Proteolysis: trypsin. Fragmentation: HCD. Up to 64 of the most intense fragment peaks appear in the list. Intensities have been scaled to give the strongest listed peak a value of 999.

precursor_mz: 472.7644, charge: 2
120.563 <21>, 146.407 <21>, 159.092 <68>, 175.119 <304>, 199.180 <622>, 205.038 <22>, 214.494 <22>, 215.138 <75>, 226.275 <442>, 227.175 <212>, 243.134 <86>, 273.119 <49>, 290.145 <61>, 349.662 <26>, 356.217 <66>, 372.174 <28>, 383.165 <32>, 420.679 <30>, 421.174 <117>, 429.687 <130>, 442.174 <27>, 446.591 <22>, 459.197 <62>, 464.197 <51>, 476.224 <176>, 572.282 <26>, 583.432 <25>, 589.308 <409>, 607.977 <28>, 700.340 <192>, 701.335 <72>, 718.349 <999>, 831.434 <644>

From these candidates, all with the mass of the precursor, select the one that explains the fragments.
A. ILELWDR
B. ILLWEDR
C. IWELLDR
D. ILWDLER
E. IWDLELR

A

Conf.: 0.99
Peak assignments:
| m/z | ion |
|---|---|
| 159.092 | immonium W |
| 175.119 | y1 |
| 199.180 | a2 |
| 215.138 | internal LE-CO |
| 227.175 | b2 |
| 243.134 | internal LE |
| 273.119 | y2-NH3 |
| 290.145 | y2 |
| 356.217 | b3 |
| 459.197 | y3-NH3 |
| 476.224 | y3 |
| 572.282 | y4-NH3 |
| 589.308 | y4 |
| 700.340 | y5-H2O |
| 718.349 | y5 |
| 831.434 | y6 |